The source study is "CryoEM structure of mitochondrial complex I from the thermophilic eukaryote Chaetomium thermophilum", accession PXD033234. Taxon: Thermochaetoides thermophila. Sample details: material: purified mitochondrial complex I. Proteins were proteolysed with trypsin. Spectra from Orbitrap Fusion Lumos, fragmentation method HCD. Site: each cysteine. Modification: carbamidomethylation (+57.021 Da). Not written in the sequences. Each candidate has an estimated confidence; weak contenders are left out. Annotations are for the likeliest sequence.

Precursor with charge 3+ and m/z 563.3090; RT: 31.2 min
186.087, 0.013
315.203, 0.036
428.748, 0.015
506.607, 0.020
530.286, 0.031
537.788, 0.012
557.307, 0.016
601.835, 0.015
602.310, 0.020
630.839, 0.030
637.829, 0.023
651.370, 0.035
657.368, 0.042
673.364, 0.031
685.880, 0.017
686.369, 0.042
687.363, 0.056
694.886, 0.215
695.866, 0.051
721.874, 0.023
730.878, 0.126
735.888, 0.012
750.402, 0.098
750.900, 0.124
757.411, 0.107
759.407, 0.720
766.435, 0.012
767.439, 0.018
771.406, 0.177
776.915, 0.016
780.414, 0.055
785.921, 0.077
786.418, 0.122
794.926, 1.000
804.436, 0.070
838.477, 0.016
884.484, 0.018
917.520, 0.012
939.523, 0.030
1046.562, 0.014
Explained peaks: 315.203 = y3; 657.368 = y6; 804.436 = y7; 917.520 = y8; 1046.562 = y9; 601.835 = y10 2+; 651.370 = y11 2+; 694.886 = y12 2+; 759.407 = y13 2+; 506.607 = y13 3+; 794.926 = y14 2+; 530.286 = y14 3+; 771.406 = b7; 884.484 = b8; 687.363 = b12 2+; 735.888 = b13 2+; 685.880 = y12-H2O 2+; 686.369 = y12-NH3 2+; 750.402 = y13-H2O 2+; 750.900 = y13-NH3 2+; 785.921 = y14-H2O 2+; 557.307 = precursor-H2O 3+; 786.418 = y14-H2O 2+ M+1
Putative IDs:
* VAESVREIFGREPAK (confidence 99%)
Cleavages seen: 11 of 14
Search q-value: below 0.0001
Source protein: Iron-sulfur cluster biogenesis chaperone, mitochondrial (CTHT_0033740, G0S5V3)
Species: Chaetomium thermophilum
Precursor neutral mass: 1686.905 Da
Stretches of unproven order: G10-E12, A14-K15